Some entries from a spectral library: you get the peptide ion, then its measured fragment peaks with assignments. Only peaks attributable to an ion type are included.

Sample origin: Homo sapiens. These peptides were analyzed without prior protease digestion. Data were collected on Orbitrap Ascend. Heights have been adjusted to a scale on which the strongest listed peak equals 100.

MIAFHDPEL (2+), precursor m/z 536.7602
• 941.43 — 20 <b(8)>
• 828.39 — 58 <y(7)>
• 810.38 — 13 <y(7)-H2O>
• 757.36 — 9 <y(6)>
• 715.32 — 9 <b(6)>
• 610.28 — 12 <y(5)>
• 600.29 — 5 <b(5)>
• 473.22 — 6 <y(4)>
• 471.20 — 51 <AFHD internal>
• 400.16 — 9 <FHD internal>
• 358.20 — 9 <y(3)>
• 356.17 — 11 <AFH internal>
• 245.13 — 13 <b(2)>
• 243.13 — 6 <y(2)-H2O>
• 217.14 — 100 <a(2)>
• 132.10 — 11 <y(1)>
• 120.08 — 12 <Imm-F>
• 110.07 — 9 <Imm-H>
Conf.: 99%

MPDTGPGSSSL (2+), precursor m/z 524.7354
• 917.37 — 45 <b(10)>
• 899.36 — 95 <b(10)-H2O>
• 830.34 — 22 <b(9)>
• 812.33 — 92 <b(9)-H2O>
• 743.30 — 50 <b(8)>
• 725.29 — 49 <b(8)-H2O>
• 656.27 — 51 <b(7)>
• 547.27 — 13 <y(6)>
• 502.20 — 27 <b(5)>
• 445.18 — 23 <b(4)>
• 314.14 — 17 <PDT internal>
• 219.13 — 100 <y(2)>
• 213.09 — 13 <PD internal>
• 201.12 — 18 <y(2)-H2O>
• 132.10 — 54 <y(1)>
Conf.: 90%
Other candidates: PMDTGPGSSSL (prob. 10%)

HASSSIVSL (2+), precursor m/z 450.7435
• 769.38 — 10 <b(8)>
• 751.37 — 9 <b(8)-H2O>
• 682.35 — 30 <b(7)>
• 664.34 — 14 <b(7)-H2O>
• 583.28 — 100 <b(6)>
• 565.27 — 58 <b(6)-H2O>
• 555.29 — 21 <a(6)>
• 470.20 — 28 <b(5)>
• 296.14 — 8 <b(3)>
• 219.13 — 75 <y(2)>
• 209.10 — 32 <b(2)>
• 201.12 — 14 <y(2)-H2O>
• 132.10 — 20 <y(1)>
• 110.07 — 11 <Imm-H>
Conf.: 99%

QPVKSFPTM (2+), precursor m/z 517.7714
• 885.49 — 15 <b(8)>
• 867.47 — 51 <b(8)-H2O>
• 809.43 — 14 <y(7)>
• 710.36 — 16 <y(6)>
• 670.36 — 100 <b(6)-NH3>
• 669.37 — 29 <b(6)-H2O>
• 436.25 — 10 <b(4)-NH3>
• 348.16 — 55 <y(3)>
• 330.15 — 21 <y(3)-H2O>
• 251.11 — 30 <y(2)>
• 208.11 — 18 <b(2)-H2O>
• 150.06 — 37 <y(1)>
• 120.08 — 21 <Imm-F>
Conf.: 99%